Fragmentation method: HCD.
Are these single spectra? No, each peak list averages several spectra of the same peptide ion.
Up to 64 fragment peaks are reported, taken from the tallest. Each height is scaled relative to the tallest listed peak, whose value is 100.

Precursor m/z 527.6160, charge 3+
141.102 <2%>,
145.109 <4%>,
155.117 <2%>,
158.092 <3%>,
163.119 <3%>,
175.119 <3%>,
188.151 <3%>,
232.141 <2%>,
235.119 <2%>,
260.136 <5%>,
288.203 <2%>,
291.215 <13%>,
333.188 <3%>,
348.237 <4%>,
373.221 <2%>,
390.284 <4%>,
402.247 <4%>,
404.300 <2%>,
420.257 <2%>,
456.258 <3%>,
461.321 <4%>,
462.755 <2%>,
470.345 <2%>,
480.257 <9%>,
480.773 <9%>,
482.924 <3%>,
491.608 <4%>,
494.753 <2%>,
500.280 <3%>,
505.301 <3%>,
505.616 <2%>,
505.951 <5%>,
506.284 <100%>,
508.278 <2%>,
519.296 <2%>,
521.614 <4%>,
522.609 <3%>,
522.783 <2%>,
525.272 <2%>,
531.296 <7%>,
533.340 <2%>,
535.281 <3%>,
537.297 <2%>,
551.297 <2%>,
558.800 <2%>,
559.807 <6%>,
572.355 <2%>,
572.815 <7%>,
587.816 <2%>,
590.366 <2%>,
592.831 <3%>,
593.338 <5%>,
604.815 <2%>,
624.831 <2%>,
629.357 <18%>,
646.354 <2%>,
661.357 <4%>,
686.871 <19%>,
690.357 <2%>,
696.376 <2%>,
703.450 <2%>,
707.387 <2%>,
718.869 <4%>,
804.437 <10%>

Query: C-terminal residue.
Arginine (R)

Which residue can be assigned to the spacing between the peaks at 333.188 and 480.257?
A residue mass of 147.068, that of phenylalanine (F), matches the observed gap of 147.069.

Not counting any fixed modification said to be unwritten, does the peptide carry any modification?
Affirmative: an iTRAQ 4-plex tag on the N-terminus and oxidation on M3.

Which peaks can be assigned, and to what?
y1 = 175.119, y2 = 232.141, y3 = 333.188, y4 = 480.257, y5 = 593.338, y6 = 707.387, y7 = 804.437, y8^2+ = 480.773, y9^2+ = 531.296, y10^2+ = 604.815, y11^2+ = 661.357, b1 = 260.136, b2 = 373.221, b7^2+ = 494.753, b8^2+ = 551.297, b9^2+ = 624.831, y1-17 = 158.092, y6-17 = 690.357, y9-17^2+ = 522.783, y10-64^2+ = 572.815, y11-64^2+ = 629.357, b3-64 = 456.258, prec-64^3+ = 506.284, prec-18^3+ = 521.614, cleaved tag = 145.109

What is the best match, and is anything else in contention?
  (+144.10)-DLM(+15.99)TRPNIFTGR - 99%

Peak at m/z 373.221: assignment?
The peak at m/z 373.221 belongs to b2, i.e. the first 2 residues (DL), charge 1+.

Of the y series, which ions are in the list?
y1, y2, y3, y4, y5, y6, y7, y8, y9, y10 and y11.

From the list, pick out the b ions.
b1, b2, b7, b8 and b9.